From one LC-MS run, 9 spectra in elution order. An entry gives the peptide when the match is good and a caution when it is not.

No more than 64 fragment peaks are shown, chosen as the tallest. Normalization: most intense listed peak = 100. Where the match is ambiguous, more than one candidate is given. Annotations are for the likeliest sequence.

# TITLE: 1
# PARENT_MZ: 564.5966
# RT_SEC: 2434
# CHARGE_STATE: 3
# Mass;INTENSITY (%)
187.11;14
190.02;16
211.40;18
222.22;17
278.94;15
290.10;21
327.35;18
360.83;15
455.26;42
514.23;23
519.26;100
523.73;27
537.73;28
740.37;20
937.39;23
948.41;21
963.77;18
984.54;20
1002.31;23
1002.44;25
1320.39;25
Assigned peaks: {"290.10": "b3", "455.26": "y5-CH4SO", "519.26": "y5", "537.73": "b10^2", "937.39": "b9"}
Proposed peptides:
#1 SSDVKDASM[Oxidation]HVPAGM[Oxidation]K (prob. 90%)
Mass error: +1.5 ppm; Observed mass: 1690.768 Da

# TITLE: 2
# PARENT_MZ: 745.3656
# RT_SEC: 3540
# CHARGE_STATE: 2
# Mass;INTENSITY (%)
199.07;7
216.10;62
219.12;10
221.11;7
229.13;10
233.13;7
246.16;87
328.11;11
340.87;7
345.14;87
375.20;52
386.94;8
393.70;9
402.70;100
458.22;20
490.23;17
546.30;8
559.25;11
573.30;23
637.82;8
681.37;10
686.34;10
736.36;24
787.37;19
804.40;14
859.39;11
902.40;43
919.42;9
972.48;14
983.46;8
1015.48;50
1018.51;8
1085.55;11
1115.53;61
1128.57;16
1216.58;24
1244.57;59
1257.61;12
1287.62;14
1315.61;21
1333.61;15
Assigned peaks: {"199.07": "b2-NH3", "216.10": "b2", "229.13": "y2-NH3", "246.16": "y2", "328.11": "b3-NH3", "345.14": "b3", "375.20": "y3", "393.70": "y7-H2O^2", "402.70": "y7^2", "458.22": "b4", "490.23": "y4", "573.30": "y10^2", "637.82": "y11^2", "686.34": "b6", "736.36": "precursor-H2O^2", "787.37": "y7-NH3", "804.40": "y7", "902.40": "y8-NH3", "919.42": "y8", "1015.48": "y9-NH3", "1115.53": "b10", "1128.57": "y10-NH3", "1216.58": "a11", "1244.57": "b11", "1257.61": "y11-NH3", "1287.62": "a12", "1315.61": "b12"}
Proposed peptides:
#1 SQEIIDSARDEAR (prob. 99%)
Mass error: -0.1 ppm; Observed mass: 1488.717 Da

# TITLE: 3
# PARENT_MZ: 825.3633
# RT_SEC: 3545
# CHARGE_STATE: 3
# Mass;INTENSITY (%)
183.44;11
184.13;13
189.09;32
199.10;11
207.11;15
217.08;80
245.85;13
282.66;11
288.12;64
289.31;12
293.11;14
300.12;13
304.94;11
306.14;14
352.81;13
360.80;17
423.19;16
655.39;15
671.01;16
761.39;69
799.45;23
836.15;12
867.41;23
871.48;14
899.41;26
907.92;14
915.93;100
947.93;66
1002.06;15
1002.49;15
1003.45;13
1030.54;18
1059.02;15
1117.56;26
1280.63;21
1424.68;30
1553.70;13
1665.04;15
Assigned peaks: {"189.09": "a2", "217.08": "b2", "288.12": "b3", "293.11": "int YE", "655.39": "y6", "799.45": "y8", "867.41": "y18-CH4SO^2", "899.41": "y18^2", "915.93": "y19-CH4SO^2", "947.93": "y19^2", "1003.45": "y20-H2O^2", "1030.54": "y11", "1117.56": "y12", "1280.63": "y13", "1424.68": "y15"}
Proposed peptides:
#1 SEAYEPPM[Oxidation]EGSYSSGSGSPARPSK (prob. 90%)
Mass error: -0.9 ppm; Observed mass: 2473.068 Da

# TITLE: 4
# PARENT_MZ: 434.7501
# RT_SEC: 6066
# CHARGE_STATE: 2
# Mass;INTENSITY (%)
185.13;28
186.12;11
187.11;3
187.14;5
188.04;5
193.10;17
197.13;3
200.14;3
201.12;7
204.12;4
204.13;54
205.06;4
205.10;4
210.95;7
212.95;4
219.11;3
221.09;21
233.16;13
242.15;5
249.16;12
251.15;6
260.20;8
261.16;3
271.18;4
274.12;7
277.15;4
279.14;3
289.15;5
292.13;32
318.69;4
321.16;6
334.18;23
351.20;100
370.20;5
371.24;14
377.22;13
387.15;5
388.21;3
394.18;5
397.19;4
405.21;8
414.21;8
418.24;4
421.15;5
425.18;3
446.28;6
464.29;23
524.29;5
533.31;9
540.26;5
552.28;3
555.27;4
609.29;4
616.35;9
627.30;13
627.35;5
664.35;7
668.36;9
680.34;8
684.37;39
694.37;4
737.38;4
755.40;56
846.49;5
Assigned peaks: {"185.13": "b2", "186.12": "y2-H2O", "187.11": "y2-NH3", "193.10": "int GY-CO", "204.13": "y2", "205.10": "int FG", "221.09": "int GY", "233.16": "int IF-CO", "242.15": "b3", "249.16": "int YI-CO", "261.16": "int IF", "277.15": "int YI", "292.13": "int AGY", "334.18": "y3-NH3", "351.20": "y3", "377.22": "a4", "405.21": "b4", "446.28": "y4-H2O", "464.29": "y4", "627.35": "y5", "684.37": "y6", "755.40": "y7"}
Proposed peptides:
#1 LAGYIFGK (prob. 99%)
Mass error: +0.2 ppm; Observed mass: 867.486 Da

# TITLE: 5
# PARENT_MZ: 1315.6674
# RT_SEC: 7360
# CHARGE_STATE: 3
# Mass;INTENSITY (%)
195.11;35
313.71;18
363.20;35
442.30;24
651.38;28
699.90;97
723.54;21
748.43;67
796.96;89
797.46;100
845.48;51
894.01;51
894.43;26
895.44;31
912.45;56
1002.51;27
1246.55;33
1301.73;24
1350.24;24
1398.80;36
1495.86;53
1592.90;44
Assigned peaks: {"195.11": "int PP", "363.20": "int PPPA", "442.30": "y4", "651.38": "y13^2", "699.90": "y14^2", "748.43": "y15^2", "796.96": "y16^2", "797.46": "y16^2+i", "845.48": "y17^2", "894.01": "y18^2", "1398.80": "y14", "1495.86": "y15", "1592.90": "y16"}
Proposed peptides:
#1 [Acetyl]-MSGTAWANGTEVPPPAPSTYTPPPPPPPVETPAPAPVVK (prob. 60%)
#2 something unlisted (prob. 40%)
Observed mass: 3943.980 Da

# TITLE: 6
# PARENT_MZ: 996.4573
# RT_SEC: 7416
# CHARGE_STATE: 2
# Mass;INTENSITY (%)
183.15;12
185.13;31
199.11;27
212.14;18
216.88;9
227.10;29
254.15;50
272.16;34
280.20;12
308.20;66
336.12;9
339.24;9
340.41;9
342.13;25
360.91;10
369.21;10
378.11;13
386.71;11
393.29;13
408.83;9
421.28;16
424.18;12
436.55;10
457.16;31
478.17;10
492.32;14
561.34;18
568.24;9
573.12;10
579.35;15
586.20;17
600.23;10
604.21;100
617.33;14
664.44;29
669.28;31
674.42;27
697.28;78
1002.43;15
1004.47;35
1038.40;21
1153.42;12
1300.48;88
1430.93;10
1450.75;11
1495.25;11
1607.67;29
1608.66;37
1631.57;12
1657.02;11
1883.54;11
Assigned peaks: {"185.13": "b2", "254.15": "b3-H2O", "272.16": "b3", "308.20": "int LPP", "342.13": "int PED", "369.21": "int ASLP", "378.11": "y3", "421.28": "int LPPL", "424.18": "int PPDN", "457.16": "int PEDD", "561.34": "b6-H2O", "568.24": "int PPDNSG", "579.35": "b6", "586.20": "y5-H2O", "600.23": "int PDNSGE", "604.21": "y5", "617.33": "int PPLPPD", "674.42": "b7-H2O", "1300.48": "y12", "1607.67": "y15", "1608.66": "y15+i"}
Proposed peptides:
#1 IASLPPLPPDNSGEPEDDE (prob. 90%)
Mass error: -0.4 ppm; Observed mass: 1990.900 Da

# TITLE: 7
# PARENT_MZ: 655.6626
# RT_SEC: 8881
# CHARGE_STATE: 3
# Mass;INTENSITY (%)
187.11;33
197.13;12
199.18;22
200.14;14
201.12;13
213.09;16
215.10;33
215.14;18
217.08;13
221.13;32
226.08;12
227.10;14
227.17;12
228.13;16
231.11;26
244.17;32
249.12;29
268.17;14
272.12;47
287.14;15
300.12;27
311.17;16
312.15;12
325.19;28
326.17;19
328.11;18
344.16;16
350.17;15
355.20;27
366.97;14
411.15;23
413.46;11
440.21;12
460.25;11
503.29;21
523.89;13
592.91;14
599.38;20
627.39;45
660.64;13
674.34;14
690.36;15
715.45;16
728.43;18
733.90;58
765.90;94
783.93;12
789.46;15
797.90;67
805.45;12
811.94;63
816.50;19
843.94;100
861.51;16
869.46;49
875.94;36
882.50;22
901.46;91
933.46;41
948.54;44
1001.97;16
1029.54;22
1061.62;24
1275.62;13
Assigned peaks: {"187.11": "a2", "215.10": "b2", "272.12": "b3", "674.34": "y10-NH3^2", "765.90": "y12-CH4SO^2", "797.90": "y12^2", "843.94": "y14-CH4SO^2", "875.94": "y14^2", "901.46": "y15-CH4SO^2", "933.46": "y15^2"}
Proposed peptides:
#1 VDGVTERPM[Oxidation]WPM[Oxidation]IVFR (prob. 90%)
Mass error: +0.6 ppm; Observed mass: 1963.966 Da
Another precursor seems to contribute: FTISYVLIEPK (2+), giving y2 244.17, b2 249.12, y5 599.38, y7 861.51, y8 948.54, y9 1061.62

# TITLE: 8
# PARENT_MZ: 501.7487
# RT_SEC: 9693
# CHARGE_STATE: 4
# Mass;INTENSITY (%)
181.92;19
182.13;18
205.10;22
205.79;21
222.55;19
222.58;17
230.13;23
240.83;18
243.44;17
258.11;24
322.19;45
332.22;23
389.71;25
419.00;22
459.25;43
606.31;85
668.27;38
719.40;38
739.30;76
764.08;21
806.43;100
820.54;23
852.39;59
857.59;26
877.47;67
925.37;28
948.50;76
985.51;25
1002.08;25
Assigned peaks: {"205.10": "b2", "230.13": "y3^2", "258.11": "int ADA", "322.19": "y2", "459.25": "y3", "606.31": "y4", "719.40": "y5", "806.43": "y6", "877.47": "y7", "925.37": "b10-H2O", "948.50": "y8"}
Proposed peptides:
#1 GFTDGHADAALAASIFHFR (prob. 90%)
Mass error: +0.4 ppm; Observed mass: 2002.966 Da

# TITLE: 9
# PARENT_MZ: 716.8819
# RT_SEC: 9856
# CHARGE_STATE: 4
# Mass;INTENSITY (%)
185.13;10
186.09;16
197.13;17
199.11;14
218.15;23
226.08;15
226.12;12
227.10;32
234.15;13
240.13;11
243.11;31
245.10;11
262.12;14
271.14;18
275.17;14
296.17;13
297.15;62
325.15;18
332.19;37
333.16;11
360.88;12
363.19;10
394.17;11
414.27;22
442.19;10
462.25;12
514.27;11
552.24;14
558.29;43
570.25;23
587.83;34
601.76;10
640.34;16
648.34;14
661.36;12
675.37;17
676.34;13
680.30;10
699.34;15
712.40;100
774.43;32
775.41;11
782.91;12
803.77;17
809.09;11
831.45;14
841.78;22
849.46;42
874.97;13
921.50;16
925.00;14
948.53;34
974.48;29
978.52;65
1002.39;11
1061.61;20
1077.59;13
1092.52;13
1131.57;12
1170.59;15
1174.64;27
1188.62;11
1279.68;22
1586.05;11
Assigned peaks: {"186.09": "b2", "218.15": "y2", "226.08": "b3-NH3", "243.11": "b3", "271.14": "int NGV", "325.15": "b4-NH3", "414.27": "y4", "587.83": "y11-H2O^2", "640.34": "y12^2", "661.36": "int PVEHVV", "712.40": "y7", "782.91": "y15^2", "803.77": "y23^3", "831.45": "y8-H2O", "841.78": "y24^3", "849.46": "y8", "874.97": "y17^2", "948.53": "y9", "1061.61": "y10", "1170.59": "b12-NH3", "1174.64": "y11-H2O", "1279.68": "y12"}
Proposed peptides:
#1 ANGVNPVEHVVALDGLSMIVHPSNPVAK (prob. 90%)
Mass error: -1.0 ppm; Observed mass: 2863.498 Da

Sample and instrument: Species sampled: Chlorobaculum tepidum TLS. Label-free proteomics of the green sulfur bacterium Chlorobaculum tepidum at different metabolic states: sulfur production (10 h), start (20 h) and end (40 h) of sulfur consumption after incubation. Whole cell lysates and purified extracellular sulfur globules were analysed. The sample: material: whole cell lysate; time: 40 hours post incubation. The proteins were cleaved with trypsin. Fragmentation mode: HCD.